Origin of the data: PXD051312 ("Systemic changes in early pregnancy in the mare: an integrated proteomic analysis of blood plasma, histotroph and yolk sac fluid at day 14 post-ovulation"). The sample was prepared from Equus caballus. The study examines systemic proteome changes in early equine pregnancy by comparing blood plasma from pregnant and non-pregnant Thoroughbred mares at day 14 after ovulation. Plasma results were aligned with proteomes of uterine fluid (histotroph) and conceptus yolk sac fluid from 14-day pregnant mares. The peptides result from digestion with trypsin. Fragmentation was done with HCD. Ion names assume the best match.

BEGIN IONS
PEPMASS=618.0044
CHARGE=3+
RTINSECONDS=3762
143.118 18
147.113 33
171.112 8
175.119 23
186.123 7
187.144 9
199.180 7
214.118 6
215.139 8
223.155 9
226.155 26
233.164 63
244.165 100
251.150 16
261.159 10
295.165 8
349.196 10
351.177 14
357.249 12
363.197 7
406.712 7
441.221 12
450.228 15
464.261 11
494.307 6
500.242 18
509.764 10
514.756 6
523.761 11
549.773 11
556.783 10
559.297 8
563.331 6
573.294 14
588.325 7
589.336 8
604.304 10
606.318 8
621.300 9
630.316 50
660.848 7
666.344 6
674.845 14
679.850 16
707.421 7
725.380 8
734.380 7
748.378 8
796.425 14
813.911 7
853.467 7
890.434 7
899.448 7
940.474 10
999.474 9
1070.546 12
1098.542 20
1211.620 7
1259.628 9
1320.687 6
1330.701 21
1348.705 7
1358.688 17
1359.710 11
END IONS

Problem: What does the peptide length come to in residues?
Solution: The peptide has 16 residues.

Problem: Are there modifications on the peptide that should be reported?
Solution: None.

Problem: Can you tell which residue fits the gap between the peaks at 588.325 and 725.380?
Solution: The gap equals 137.055 and corresponds to histidine (H), which has a residue mass of 137.059.

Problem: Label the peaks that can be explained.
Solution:
y2: 244.165
a2: 233.164
b11++: 630.316
y1: 147.113
y2-H2O: 226.155
a12: 1330.701
int. LG-CO: 143.118
b12: 1358.688
b12++: 679.850
int. HL: 251.150
b8++: 450.228
b10++: 573.294
y14++: 796.425
int. NVH: 351.177
b8-H2O++: 441.221
y3: 357.249
b9++: 523.761
int. NVHL: 464.261
b2: 261.159
int. HL-CO: 223.155
b11: 1259.628
int. LG: 171.112
b6: 725.380
b13++: 748.378
y6: 707.421
int. VN-CO: 186.123
b5: 588.325
b6++: 363.197
b8: 899.448
b7++: 406.712
int. VN: 214.118
b9-H2O++: 514.756
y4: 494.307

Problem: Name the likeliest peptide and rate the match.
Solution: FLGNRHSSFVNVHLPK - almost certain

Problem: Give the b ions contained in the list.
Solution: b2, b5, b6, b7, b8, b9, b10, b11, b12 and b13.

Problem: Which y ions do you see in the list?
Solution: y1, y2, y3, y4, y6 and y14.

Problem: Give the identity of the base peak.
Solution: mz=244.165; ion=y2; description=the last 2 residues (PK), charge 1+

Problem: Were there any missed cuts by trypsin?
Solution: Missed sites: 1, after R5.